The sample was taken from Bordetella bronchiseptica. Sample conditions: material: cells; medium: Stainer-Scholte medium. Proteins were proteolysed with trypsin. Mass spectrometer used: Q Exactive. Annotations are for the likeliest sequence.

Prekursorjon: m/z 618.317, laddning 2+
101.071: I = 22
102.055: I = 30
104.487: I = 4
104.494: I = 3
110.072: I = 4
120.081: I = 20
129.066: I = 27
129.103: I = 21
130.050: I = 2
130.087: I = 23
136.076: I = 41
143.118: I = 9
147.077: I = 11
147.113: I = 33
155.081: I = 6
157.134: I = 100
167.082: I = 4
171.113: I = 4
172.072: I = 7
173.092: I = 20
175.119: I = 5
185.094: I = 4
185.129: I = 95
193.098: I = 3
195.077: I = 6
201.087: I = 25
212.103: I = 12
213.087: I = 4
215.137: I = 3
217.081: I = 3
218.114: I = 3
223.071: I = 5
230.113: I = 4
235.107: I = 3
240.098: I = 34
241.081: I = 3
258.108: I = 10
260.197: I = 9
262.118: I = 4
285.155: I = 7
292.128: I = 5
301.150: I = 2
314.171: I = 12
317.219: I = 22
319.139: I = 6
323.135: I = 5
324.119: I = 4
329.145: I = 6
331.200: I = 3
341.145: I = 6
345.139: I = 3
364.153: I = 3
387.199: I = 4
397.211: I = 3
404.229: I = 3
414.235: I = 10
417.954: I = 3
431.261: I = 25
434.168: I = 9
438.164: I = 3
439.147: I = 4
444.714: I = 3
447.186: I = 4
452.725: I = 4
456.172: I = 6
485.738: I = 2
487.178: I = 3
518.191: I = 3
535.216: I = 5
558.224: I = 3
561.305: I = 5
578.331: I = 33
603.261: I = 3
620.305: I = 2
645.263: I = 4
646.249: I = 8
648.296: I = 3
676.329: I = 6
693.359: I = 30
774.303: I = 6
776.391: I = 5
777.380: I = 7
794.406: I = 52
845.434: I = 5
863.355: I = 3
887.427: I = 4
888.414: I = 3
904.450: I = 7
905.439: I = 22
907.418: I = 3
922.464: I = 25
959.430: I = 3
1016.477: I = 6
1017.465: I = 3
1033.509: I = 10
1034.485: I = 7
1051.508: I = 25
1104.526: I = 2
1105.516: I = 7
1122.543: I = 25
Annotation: {"157.134": "a2", "185.129": "b2", "794.406": "y7", "240.098": "int EQ-H2O", "578.331": "y5", "147.113": "y1", "693.359": "y6", "102.055": "immonium E", "431.261": "y4", "1122.543": "y10", "922.464": "y8", "1051.508": "y9", "201.087": "int AE", "130.087": "y1-NH3", "905.439": "y8-NH3", "317.219": "y3", "101.071": "immonium Q", "129.103": "y1-H2O", "120.081": "immonium F", "173.092": "int AE-CO", "314.171": "b3", "212.103": "int QT-H2O", "258.108": "int EQ", "414.235": "y4-NH3", "260.197": "y2", "434.168": "int DFNG", "143.118": "int GI-CO", "172.072": "int NG", "1105.516": "y10-NH3", "1034.485": "y9-NH3", "777.380": "y7-NH3", "904.450": "y8-H2O", "285.155": "int NGI", "319.139": "int FNG", "329.145": "int AEQ", "676.329": "y6-NH3", "561.305": "y5-NH3", "776.391": "y7-H2O", "230.113": "int QT", "171.113": "int GI", "452.725": "y8-H2O(2+)", "262.118": "int FN", "345.139": "int QTD", "217.081": "int TD", "364.153": "int TDF", "1104.526": "y10-H2O"}
Putative peptide: IAEQTDFNGIK
Probability correct: 99%
Calculated mass: 1234.6194 Da | Bonds covered: 10 of 10 | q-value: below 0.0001 | Protein's organism: Bordetella bronchiseptica | Precursor neutral mass: 1234.619 Da